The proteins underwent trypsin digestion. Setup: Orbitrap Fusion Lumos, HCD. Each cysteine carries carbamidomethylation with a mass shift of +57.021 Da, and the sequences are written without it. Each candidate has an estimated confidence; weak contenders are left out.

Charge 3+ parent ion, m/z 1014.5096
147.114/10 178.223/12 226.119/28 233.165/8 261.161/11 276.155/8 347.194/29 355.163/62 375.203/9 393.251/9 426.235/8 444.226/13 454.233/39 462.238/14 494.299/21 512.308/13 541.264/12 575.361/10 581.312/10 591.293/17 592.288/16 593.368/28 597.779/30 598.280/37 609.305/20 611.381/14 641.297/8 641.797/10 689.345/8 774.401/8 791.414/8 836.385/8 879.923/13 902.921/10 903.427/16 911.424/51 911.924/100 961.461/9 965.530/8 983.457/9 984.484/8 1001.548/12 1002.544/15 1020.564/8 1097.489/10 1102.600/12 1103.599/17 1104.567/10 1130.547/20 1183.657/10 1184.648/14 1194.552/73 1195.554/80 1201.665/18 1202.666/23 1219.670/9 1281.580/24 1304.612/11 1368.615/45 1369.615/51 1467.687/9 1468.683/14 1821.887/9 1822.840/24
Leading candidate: LFNSFPITVTVPQEVSSPNFM(ox)ENVAEK as its M+1 isotope (0.90)
Mods: oxidation on M21
Chemical formula: C137H210N32O44S
Calculated monoisotopic mass: 3039.4899 Da
Explained intensity: 82%
Cleavages seen: 16 of 26
Precursor neutral mass: 3040.507 Da (M+1 peak)
Ions assigned:
y16^2 isotope 911.924
y10 isotope 1195.554
y10 1194.552
int(PQE) 355.163
y12 isotope 1369.615
y16^2 911.424
y12 1368.615
int(VPQE) 454.233
y10^2 isotope 598.280
y10^2 597.779
y3 347.194
int(PQ) 226.119
y11 1281.580
b11-NH3 1202.666
y10-CH4SO 1130.547
b5 609.305
b11-H2O 1201.665
b10-H2O isotope 1103.599
b5-H2O 591.293
y16-NH3^2 isotope 903.427
b9-NH3 1002.544
b4 462.238
y13 isotope 1468.683
int(PITVTV) 611.381
int(PITVT) 512.308
b4-H2O 444.226
b9-H2O 1001.548
int(PQEVS) 541.264
b10-H2O 1102.600
b2 261.161
y12-CH4SO 1304.612
y11^2 isotope 641.797
a5 581.312
y16-NH3^2 902.921
y1 147.114
y9 1097.489
b11 1219.670
b3 375.203
y13 1467.687
y8 983.457
int(TVPQ) 426.235
y2 276.155
y6 689.345
y7 836.385
a2 233.165
y11^2 641.297